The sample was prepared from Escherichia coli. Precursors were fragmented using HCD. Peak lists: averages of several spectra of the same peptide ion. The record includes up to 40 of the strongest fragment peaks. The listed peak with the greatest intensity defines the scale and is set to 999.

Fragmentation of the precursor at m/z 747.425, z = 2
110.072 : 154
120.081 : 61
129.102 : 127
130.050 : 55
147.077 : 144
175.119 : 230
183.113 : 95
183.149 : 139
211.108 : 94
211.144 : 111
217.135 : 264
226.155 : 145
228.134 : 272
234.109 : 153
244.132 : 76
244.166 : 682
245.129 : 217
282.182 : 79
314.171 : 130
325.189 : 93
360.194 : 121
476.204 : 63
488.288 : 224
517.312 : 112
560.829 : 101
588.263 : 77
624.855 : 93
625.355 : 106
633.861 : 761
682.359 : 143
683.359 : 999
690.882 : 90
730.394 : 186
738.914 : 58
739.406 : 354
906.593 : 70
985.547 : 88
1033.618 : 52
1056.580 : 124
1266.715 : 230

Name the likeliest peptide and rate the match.
LNPLALRKPDAASQ
Certainty: high, 99%

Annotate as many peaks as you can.
y1 = 147.08, y2 = 234.11, y6 = 588.26, y9 = 985.55, y10 = 1056.58, y12 = 1266.72, y12^2+ = 633.86, y13^2+ = 690.88, b2 = 228.13, b3 = 325.19, b8 = 906.59, y1-17 = 130.05, y12-18^2+ = 624.86, y12-17^2+ = 625.36, b2-17 = 211.11, p-17^2+ = 738.91, int PLA = 282.18

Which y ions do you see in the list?
y1, y2, y6, y9, y10, y12 and y13.

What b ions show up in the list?
b2, b3 and b8.